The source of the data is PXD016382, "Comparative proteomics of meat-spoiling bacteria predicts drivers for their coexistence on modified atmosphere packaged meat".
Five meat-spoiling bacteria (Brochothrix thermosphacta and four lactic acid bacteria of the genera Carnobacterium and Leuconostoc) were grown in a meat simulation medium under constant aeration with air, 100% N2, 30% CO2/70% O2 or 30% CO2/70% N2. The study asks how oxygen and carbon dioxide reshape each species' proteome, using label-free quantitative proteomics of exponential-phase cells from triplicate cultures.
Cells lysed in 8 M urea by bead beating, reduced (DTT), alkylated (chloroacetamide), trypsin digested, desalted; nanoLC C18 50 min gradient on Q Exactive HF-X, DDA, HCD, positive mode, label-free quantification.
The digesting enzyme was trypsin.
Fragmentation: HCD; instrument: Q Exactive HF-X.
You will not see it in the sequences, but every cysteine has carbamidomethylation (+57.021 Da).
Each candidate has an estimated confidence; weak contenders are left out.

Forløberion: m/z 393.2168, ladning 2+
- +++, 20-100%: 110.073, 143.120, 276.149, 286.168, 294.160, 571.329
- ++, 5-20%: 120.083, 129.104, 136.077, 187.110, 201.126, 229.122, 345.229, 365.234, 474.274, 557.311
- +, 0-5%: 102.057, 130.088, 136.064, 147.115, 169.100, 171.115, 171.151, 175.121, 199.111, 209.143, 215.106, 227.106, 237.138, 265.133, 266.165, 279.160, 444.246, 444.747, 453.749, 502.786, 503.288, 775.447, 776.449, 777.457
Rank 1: VDPEAVR 0.95
Modifications: none; Calculated mass: 784.4079 Da; Precursor error: +14.2 ppm; Matched intensity: 22%; Bonds covered: 4 of 6; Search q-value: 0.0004; From protein: cysteine desulfurase (RAK27_16445, A0AAW9K7R8)
Peak assignments:
immonium E: 102.06
y1: 175.12
a2: 187.11
b2: 215.11
y5++: 286.17
y3: 345.23
y4: 474.27
y5: 571.33